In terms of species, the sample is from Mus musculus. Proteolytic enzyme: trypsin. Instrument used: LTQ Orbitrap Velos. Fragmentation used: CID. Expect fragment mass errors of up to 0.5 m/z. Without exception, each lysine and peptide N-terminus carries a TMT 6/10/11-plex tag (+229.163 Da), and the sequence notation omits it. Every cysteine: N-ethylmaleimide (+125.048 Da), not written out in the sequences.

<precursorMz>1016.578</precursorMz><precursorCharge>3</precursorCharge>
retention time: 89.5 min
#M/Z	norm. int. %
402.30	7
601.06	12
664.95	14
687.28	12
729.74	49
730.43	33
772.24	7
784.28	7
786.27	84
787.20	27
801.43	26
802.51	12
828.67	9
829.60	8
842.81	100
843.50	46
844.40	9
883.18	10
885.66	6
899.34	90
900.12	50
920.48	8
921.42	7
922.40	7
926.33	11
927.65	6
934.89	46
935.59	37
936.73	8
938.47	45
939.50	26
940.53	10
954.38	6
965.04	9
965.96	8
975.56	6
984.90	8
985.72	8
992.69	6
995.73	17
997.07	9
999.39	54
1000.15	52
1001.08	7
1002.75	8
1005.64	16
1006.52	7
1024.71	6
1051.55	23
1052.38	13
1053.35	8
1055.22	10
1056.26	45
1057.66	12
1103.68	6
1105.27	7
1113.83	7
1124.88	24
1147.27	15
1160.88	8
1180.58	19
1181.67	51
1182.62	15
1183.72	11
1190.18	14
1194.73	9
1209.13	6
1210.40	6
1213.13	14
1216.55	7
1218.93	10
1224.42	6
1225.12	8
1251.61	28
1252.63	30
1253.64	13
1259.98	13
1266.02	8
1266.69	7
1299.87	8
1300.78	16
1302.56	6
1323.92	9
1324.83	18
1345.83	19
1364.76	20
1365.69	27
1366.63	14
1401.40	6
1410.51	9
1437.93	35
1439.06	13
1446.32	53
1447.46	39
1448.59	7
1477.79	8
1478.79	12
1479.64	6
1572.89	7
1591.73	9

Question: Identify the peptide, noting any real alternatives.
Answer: EIEELKQELILAEIHNGVEQVR (high, 99%)

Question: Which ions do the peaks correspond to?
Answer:
402.30,y3
687.28,y6
801.43,y7
938.47,y8
1051.55,y9
1180.58,y10
1251.61,y11
1364.76,y12
1477.79,y13
1224.42,y19++
730.43,b4
843.50,b5
601.06,b6++
664.95,b7++
786.27,b9++
842.81,b10++
899.34,b11++
934.89,b12++
999.39,b13++
1181.67,b16++
1323.92,b19++
920.48,y8-H2O
1572.89,y14-H2O
1300.78,a7
802.51,y7 M+1
844.40,b5 M+1
939.50,y8 M+1
1052.38,y9 M+1